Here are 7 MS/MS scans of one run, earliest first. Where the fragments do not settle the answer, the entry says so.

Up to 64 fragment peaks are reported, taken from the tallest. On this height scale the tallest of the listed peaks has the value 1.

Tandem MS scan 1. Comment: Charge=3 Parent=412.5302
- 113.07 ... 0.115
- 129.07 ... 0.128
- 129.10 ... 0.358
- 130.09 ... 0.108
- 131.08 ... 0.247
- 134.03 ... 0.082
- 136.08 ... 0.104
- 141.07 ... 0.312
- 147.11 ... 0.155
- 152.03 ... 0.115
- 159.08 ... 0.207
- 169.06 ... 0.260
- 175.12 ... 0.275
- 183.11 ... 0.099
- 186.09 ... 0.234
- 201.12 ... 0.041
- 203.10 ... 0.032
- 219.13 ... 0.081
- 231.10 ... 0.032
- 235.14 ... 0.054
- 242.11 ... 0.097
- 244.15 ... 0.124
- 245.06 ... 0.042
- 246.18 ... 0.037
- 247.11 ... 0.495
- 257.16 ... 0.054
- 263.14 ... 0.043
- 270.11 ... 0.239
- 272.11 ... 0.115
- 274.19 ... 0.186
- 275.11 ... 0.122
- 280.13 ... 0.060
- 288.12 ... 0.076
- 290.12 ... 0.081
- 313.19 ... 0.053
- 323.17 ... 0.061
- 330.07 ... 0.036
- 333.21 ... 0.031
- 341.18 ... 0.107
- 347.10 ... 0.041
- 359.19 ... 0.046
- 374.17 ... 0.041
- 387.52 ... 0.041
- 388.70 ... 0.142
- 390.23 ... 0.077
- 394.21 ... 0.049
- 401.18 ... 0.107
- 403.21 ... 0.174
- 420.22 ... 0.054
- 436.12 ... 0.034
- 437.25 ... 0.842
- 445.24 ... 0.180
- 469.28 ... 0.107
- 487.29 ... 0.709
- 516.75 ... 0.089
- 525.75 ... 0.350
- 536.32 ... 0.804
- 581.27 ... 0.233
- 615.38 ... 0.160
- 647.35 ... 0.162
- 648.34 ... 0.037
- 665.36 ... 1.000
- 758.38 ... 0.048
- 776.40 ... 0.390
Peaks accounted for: 487.29: y5, 776.40: y7, 129.10: y1-H2O, 525.75: y9++, 169.06: b2-NH3, 186.09: b2, 581.27: y10-NH3++, 445.24: y8++, 615.38: y6, 147.11: y1, 388.70: y7++, 244.15: y5++, 130.09: y1-NH3, 341.18: internal-PGSV, 469.28: y5-H2O, 242.11: internal-PGS, 516.75: y9-H2O++, 390.23: y4, 235.14: y5-H2O++, 758.38: y7-H2O, 347.10: b3, 246.18: y2, 330.07: b3-NH3, 436.12: internal-C[+58.0055]LC[+58.0055], 333.21: y3
Best match: GQC[+58.0055]LC[+58.0055]KPGSVK (good, 90%)

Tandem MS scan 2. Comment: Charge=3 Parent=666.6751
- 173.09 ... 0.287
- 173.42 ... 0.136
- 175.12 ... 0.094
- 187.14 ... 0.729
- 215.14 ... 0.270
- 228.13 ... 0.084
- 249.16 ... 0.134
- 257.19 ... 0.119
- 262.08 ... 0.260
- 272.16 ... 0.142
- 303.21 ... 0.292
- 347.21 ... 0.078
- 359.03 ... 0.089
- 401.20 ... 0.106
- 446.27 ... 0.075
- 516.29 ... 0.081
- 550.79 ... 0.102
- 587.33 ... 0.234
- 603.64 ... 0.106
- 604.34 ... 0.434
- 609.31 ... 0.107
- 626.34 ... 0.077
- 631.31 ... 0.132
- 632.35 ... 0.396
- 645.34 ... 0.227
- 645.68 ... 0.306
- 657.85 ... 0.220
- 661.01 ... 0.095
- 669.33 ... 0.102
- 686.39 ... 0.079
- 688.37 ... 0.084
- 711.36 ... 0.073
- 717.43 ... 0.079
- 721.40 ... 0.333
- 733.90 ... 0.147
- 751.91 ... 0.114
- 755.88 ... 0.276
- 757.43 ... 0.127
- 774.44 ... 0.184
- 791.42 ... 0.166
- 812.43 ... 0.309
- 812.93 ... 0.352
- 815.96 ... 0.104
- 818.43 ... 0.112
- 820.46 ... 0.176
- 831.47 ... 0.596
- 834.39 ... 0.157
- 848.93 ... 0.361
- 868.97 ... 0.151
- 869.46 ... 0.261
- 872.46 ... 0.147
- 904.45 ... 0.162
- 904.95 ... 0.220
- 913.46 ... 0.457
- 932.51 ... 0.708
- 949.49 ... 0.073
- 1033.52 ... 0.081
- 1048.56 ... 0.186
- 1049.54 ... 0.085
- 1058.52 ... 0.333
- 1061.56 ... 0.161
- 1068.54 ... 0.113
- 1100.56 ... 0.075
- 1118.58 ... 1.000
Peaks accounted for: 812.93: y14++ iso1, 812.43: y14++, 645.68: precursor-CH4SO+++ iso1, 755.88: y13++, 262.08: b3, 645.34: precursor-CH4SO+++, 868.97: y15++, 1068.54: y9, 669.33: y5, 711.36: y12-H2O++
Best match: GGM[Oxidation]ILANKEAAEKFNFNK (fair, 80%) / TAENDGYKAVQVGFVDKR as its M+1 isotope (speculative, 10%)
The evidence is split between these peptides.

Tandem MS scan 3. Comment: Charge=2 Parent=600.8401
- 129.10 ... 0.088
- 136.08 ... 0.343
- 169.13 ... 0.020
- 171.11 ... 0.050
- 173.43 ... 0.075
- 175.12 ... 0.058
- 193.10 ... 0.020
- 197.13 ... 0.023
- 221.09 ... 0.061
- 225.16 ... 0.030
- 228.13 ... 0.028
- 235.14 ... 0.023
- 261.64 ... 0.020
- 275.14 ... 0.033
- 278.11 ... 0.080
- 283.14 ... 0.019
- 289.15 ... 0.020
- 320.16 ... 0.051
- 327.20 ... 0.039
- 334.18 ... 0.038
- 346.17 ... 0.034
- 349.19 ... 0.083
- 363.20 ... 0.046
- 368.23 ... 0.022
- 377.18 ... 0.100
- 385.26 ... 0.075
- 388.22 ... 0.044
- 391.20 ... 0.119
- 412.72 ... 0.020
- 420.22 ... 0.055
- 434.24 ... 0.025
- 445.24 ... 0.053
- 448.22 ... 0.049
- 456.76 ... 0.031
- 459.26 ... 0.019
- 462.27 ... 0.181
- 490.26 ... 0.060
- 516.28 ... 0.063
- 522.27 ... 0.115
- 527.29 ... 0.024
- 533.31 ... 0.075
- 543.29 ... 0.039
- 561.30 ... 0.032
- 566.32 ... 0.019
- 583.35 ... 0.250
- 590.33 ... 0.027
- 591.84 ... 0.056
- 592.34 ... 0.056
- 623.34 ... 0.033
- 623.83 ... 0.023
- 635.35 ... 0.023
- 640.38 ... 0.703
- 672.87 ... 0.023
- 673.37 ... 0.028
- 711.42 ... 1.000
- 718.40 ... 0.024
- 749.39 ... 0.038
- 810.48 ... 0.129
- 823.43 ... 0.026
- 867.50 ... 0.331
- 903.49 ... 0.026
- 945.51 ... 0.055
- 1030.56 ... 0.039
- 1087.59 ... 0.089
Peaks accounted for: 711.42: y7, 640.38: y6, 136.08: Y immonium, 867.50: y9, 583.35: y5, 462.27: a5, 810.48: y8, 391.20: b4, 377.18: internal-GYGV, 1087.59: y11, 278.11: internal-GYG, 533.31: a6, 385.26: y3, 221.09: internal-GY, 490.26: b5, 175.12: y1, 592.34: precursor-H2O++ iso1, 591.84: precursor-H2O++, 320.16: internal-YGV, 171.11: b2, 363.20: a4, 543.29: b6-H2O, 1030.56: y10, 334.18: b3, 561.30: b6, 228.13: internal-GVA, 368.23: y3-NH3, 193.10: internal-GY-CO, 566.32: y5-NH3
Best match: LGYGVAGPTPLR (firm, 99%)

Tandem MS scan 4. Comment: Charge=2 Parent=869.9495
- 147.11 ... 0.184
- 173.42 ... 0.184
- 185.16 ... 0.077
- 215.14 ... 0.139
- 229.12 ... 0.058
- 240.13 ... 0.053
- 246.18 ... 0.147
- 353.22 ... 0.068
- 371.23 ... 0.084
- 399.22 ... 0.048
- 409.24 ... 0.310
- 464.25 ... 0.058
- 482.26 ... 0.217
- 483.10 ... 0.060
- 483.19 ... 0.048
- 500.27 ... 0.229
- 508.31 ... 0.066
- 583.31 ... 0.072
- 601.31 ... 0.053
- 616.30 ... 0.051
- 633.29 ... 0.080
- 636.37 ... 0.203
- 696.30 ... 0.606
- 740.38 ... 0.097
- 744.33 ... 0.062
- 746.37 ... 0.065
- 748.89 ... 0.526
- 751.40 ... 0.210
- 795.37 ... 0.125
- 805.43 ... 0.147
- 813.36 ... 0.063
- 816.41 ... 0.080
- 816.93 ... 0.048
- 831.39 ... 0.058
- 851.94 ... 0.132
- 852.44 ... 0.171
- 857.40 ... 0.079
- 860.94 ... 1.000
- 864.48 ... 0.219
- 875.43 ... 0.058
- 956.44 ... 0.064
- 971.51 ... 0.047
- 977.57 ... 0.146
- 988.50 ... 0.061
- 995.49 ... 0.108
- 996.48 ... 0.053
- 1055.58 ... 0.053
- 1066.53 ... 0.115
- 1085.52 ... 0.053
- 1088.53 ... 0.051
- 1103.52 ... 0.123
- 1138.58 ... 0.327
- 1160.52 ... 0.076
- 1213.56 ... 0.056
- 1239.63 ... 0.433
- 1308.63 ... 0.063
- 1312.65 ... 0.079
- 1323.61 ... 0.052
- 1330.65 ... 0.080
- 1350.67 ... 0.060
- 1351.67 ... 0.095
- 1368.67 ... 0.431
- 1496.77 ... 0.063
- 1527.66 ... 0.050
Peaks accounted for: 860.94: precursor-H2O++, 748.89: y12++, 1239.63: y10, 1368.67: y11, 1138.58: y9, 409.24: y3, 500.27: b4, 864.48: y7, 482.26: b4-H2O, 751.40: y6, 636.37: y5, 147.11: y1, 246.18: y2, 805.43: y13++, 977.57: y8, 215.14: a2, 1103.52: b9, 740.38: y12-NH3++, 1351.67: y11-H2O iso1, 371.23: b3, 1330.65: b11, 1312.65: b11-H2O, 583.31: b5-H2O, 353.22: b3-H2O, 508.31: y4, 1496.77: y12, 988.50: b8, 1350.67: y11-H2O, 229.12: internal-LD, 1085.52: b9-H2O, 616.30: b10++
Best match: ELKETC[+58.0055]LLDQVYVK (good, 90%)

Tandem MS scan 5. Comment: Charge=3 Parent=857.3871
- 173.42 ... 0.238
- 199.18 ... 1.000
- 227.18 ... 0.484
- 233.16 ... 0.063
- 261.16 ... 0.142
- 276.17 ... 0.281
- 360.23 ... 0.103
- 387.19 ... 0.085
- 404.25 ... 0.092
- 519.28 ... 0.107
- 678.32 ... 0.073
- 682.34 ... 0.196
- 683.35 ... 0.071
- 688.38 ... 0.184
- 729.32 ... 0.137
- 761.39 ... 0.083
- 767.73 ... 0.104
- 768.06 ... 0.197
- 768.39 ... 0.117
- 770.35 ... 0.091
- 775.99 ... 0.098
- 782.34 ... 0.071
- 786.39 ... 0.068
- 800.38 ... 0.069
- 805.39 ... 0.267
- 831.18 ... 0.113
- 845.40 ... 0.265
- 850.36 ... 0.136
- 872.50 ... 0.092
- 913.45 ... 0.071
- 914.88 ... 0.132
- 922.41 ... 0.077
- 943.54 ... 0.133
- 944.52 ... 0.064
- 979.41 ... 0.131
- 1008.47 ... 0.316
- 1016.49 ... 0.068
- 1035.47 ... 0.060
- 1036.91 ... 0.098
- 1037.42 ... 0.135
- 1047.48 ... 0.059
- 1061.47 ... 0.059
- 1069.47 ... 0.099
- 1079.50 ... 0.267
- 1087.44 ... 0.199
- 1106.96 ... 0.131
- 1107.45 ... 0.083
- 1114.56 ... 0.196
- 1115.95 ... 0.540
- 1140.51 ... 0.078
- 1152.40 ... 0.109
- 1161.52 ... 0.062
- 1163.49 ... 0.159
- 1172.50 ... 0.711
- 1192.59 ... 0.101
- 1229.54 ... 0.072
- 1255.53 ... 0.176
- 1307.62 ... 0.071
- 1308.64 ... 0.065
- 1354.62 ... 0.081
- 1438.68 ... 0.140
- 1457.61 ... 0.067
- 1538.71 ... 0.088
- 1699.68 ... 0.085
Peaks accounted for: 199.18: a2, 1172.50: y20++, 1115.95: y19++, 227.18: b2, 1008.47: y7, 1079.50: y8, 845.40: y6, 1087.44: y18++, 682.34: y5, 1163.49: y20-H2O++, 850.36: y14++, 914.88: y15++, 979.41: y16++, 1106.96: y19-H2O++, 519.28: y4, 1192.59: y9, 1036.91: y17++, 404.25: y3, 1538.71: y13, 387.19: internal-LGTD, 1107.45: y19-NH3++, 1307.62: y10
Best match: LILGTDEEC[+58.0055]GSSDIAYYYDKEK (good, 90%)

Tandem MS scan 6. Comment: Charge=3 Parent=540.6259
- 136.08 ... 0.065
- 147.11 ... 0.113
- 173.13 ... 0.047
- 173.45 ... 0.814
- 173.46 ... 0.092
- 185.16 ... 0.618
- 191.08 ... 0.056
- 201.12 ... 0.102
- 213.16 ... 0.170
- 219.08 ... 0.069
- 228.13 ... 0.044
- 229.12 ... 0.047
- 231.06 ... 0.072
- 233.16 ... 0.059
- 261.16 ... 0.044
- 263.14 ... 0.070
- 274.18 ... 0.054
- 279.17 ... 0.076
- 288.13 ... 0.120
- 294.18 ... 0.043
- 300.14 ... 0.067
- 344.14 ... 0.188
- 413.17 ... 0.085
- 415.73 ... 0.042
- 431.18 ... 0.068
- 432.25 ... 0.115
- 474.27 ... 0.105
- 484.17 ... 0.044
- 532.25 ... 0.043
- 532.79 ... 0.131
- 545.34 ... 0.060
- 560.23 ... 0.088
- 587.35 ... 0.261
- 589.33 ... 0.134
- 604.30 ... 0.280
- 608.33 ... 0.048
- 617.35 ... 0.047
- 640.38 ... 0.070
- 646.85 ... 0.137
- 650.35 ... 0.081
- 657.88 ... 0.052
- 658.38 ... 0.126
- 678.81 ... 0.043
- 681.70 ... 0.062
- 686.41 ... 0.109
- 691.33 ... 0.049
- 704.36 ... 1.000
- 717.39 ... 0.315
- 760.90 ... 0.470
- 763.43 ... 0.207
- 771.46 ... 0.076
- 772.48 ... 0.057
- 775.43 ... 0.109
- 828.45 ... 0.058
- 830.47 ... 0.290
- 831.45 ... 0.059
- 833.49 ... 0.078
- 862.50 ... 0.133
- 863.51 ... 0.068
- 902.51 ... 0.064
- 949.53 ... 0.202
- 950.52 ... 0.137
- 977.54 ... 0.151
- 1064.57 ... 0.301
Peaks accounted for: 704.36: y12++, 185.16: a2, 760.90: y13++, 717.39: y6, 1064.57: y9, 830.47: y7, 604.30: y5, 344.14: internal-LDD, 213.16: b2, 977.54: y8, 646.85: y11++, 589.33: y10++, 532.79: y9++, 147.11: y1, 201.12: internal-IS, 231.06: internal-DD, 431.18: internal-DDIS, 233.16: internal-FI-CO, 173.13: internal-IS-CO, 229.12: internal-LD, 261.16: internal-FI, 415.73: y7++
Best match: VLDDISFILGREDK (firm, 99%)

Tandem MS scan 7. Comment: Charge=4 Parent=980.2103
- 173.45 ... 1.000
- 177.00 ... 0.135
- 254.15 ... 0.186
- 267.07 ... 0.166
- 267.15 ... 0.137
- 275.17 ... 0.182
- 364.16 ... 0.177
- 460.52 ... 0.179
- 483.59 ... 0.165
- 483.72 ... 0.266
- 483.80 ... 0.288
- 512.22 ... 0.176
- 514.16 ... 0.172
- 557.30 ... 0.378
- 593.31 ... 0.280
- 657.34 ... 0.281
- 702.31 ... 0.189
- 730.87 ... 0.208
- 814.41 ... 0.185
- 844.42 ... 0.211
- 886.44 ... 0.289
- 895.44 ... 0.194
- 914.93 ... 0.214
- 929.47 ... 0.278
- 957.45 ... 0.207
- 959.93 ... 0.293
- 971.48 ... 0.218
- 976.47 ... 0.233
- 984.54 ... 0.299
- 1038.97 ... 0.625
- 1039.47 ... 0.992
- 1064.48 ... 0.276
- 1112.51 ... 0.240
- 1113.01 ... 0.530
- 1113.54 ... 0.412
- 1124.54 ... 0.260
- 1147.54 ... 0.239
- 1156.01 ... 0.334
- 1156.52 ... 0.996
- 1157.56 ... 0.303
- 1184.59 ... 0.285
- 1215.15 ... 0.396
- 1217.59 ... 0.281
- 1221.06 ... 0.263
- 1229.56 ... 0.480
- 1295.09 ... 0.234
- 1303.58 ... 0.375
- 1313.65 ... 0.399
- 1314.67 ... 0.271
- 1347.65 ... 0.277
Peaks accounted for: 1039.47: y19++ iso1, 1038.97: y19++, 1113.01: y20++ iso1, 1229.56: y22++, 1313.65: b13, 557.30: b11++, 1156.01: y21++, 984.54: b10, 959.93: y17++, 657.34: b13++, 1221.06: y22-NH3++, 1112.51: y20++, 730.87: b14++, 895.44: y8, 275.17: y3
Best match: AALTADKIAEEAEFFSFGTNDLTQM[Oxidation]TFGFSRDDAGK (good, 90%)

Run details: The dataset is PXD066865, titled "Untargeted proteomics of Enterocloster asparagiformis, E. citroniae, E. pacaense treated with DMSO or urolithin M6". Experimental condition: material: cell lysate; treatment: vehicle (DMSO); time: 4 h. The proteins had been digested by trypsin. Instrument | Orbitrap Fusion.